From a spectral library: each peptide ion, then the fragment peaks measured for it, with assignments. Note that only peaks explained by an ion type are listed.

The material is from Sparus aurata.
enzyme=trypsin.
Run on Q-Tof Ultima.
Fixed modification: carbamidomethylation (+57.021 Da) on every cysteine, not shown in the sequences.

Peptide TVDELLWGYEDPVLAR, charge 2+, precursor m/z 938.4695
175.125; 40 "y1"
197.133; 39 "int PV"
201.127; 47 "b2"
227.179; 24 "int LL"
243.139; 45 "int EL"
245.083; 122 "int DE"
246.158; 32 "y2"
298.152; 42 "b3-18"
310.218; 55 "int PVL"
312.159; 38 "int DPV"
316.157; 88 "b3"
342.215; 45 "y3-17"
358.170; 152 "int DEL"
359.242; 33 "y3"
417.205; 31 "a4"
425.249; 28 "int DPVL"
427.196; 62 "b4-18"
441.215; 85 "int EDPV"
445.203; 86 "b4"
471.256; 40 "int DELL"
530.291; 35 "a5"
538.342; 51 "y5-17"
540.275; 84 "b5-18"
555.373; 999 "y5"
558.299; 60 "b5"
653.362; 53 "b6-18"
670.393; 61 "y6"
799.460; 37 "y7"
962.510; 73 "y8"
1019.539; 295 "y9"
1205.621; 231 "y10"
1318.711; 92 "y11"
Certainty: 99%